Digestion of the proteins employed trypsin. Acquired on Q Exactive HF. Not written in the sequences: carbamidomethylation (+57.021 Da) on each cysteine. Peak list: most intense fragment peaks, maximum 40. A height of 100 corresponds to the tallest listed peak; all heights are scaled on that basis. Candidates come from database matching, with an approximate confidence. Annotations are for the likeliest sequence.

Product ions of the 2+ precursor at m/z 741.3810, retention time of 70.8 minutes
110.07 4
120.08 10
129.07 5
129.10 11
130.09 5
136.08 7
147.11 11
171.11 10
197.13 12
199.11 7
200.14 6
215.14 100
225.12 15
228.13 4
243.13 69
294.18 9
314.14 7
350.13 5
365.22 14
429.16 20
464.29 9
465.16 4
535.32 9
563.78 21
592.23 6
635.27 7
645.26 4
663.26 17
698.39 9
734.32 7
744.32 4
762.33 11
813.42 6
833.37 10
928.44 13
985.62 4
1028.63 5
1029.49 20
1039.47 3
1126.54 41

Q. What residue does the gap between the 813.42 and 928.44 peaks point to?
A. Difference 115.02, in line with aspartate (D) (residue mass 115.03).

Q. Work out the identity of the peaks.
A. 147.11 is y1 +K, 294.18 is y2 +F, 365.22 is y3 +A, 464.29 is y4 +V, 535.32 is y5 +A, 698.39 is y6 +Y, 813.42 is y7 +D, 928.44 is y8 +D, 1029.49 is y9 +T, 1126.54 is y10 +P, 563.78 is y10²⁺, 243.13 is b2 +EI, 129.10 is y1-H2O, 130.09 is y1-NH3, 225.12 is b2-H2O, 215.14 is a2, 171.11 is int. AV, 199.11 is int. PT, 314.14 is int. PTD, 350.13 is int. DYA, 429.16 is int. PTDD, 465.16 is int. DDYA, 592.23 is int. PTDDY, 663.26 is int. PTDDYA, 120.08 is immonium F, 136.08 is immonium Y

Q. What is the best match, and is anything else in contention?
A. EIIPTDDYAVAFK (prob. 99%)

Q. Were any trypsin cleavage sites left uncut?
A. Missed cleavages: none.